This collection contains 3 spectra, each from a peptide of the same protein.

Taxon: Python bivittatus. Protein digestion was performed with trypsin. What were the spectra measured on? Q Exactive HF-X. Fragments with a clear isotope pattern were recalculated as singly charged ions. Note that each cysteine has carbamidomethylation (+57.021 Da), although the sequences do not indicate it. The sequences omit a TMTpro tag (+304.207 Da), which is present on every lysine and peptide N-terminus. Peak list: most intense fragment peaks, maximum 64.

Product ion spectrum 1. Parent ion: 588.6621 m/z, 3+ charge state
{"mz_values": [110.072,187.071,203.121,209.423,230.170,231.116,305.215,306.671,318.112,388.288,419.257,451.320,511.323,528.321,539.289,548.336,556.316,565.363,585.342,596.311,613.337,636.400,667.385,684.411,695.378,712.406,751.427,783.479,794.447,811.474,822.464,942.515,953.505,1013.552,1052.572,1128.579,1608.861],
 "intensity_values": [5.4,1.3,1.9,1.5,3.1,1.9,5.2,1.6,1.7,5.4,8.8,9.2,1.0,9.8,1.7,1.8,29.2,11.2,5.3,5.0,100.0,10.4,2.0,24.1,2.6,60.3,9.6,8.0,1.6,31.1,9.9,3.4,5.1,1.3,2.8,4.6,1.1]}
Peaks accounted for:
ion	m/z
imm(H)	110.07
internal AD	187.07
internal VM-CO	203.12
internal VM	231.12
tag ion	305.22
internal MAD	318.11
b1+	419.26
y1+	451.32
a2+	528.32
b2-NH3+	539.29
y2-NH3+	548.34
b2+	556.32
y2+	565.36
a3+	585.34
b3-NH3+	596.31
b3+	613.34
y3+	636.40
a4+	684.41
b4-NH3+	695.38
b4+	712.41
y4+	751.43
a5+	783.48
b5-NH3+	794.45
b5+	811.47
y5+	822.46
b6+	942.52
y6+	953.51
b7+	1013.55
y7+	1052.57
b8+	1128.58
Best candidate: NHGVVMADANK
How sure: almost certain

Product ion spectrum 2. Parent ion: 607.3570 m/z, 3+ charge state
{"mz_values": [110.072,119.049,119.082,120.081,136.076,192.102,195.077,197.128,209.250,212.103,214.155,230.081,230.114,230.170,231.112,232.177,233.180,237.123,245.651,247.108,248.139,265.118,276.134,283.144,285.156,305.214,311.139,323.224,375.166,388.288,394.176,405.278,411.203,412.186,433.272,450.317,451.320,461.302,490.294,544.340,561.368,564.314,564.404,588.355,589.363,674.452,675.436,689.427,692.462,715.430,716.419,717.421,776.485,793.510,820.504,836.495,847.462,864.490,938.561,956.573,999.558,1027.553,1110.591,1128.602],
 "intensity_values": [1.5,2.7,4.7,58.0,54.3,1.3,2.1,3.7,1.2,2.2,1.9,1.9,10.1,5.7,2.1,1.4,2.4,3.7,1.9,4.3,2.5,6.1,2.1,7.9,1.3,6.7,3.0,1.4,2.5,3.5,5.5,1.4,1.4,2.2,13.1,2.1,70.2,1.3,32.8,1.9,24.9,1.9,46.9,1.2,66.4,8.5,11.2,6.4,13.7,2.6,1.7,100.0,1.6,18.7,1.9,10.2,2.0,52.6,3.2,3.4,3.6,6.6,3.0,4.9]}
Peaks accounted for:
ion	m/z
imm(F)	120.08
imm(Y)	136.08
internal TQ-H2O	212.10
internal TQ	230.11
internal YT-CO	237.12
internal YT-H2O	247.11
internal QF-CO	248.14
internal YT	265.12
internal QF	276.13
internal FY-CO	283.14
internal GVQ	285.16
tag ion	305.21
internal FY	311.14
internal FYT-H2O	394.18
a1+	405.28
internal FYT	412.19
b1+	433.27
y1+	451.32
b2+	490.29
a3+	561.37
y2+	564.40
b3+	589.36
y3-H2O+	674.45
y3-NH3+	675.44
a4+	689.43
y3+	692.46
b4+	717.42
y4-NH3+	776.49
y4+	793.51
a5+	836.50
b5-NH3+	847.46
b5+	864.49
y5-H2O+	938.56
y5+	956.57
a6+	999.56
b6+	1027.55
b7-H2O+	1110.59
b7+	1128.60
Best candidate: QGVQFYTQLK
How sure: almost certain

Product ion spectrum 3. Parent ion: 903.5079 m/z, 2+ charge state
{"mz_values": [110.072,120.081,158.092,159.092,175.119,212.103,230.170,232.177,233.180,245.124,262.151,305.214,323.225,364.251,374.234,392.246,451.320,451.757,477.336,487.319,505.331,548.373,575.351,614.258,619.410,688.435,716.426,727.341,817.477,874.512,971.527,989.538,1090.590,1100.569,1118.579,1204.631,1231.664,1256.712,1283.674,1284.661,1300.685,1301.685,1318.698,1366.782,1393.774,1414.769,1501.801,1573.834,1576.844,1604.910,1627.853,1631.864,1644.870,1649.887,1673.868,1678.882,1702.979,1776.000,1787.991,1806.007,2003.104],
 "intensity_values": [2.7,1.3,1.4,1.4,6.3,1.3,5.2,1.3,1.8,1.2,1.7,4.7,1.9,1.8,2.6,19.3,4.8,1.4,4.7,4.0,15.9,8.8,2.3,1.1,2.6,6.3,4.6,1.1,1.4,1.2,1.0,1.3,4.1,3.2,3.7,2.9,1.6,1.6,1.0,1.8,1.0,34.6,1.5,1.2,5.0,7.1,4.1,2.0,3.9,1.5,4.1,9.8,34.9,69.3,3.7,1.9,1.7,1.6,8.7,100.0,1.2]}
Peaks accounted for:
ion	m/z
y1-NH3+	158.09
imm(W)	159.09
y1+	175.12
y2-NH3+	245.12
y2+	262.15
tag ion	305.21
a1+	364.25
b1+	392.25
a2+	477.34
b2-H2O+	487.32
b2+	505.33
y5+	575.35
internal PNWSE	614.26
y6+	688.44
b4+	716.43
internal PNWSEI	727.34
y7+	817.48
b6-H2O+	971.53
b6+	989.54
y9+	1090.59
b7-H2O+	1100.57
b7+	1118.58
y10+	1204.63
b8+	1231.66
y11-H2O+	1283.67
y11-NH3+	1284.66
b9-H2O+	1300.69
y11+	1301.69
b9+	1318.70
y12+	1414.77
parent+	1806.01
Best candidate: SLPNWSEISILSR
How sure: almost certain

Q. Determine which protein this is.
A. Methylmalonate-semialdehyde/malonate-semialdehyde dehydrogenase [acylating], mitochondrial (ALDH6A1, A0A9F3VZN7).

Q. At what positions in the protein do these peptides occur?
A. SLPNWSEISILSR (91-103), NHGVVMADANK (290-300), QGVQFYTQLK (503-512).

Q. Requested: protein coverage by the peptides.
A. 34 of 537 amino acid residues (6%).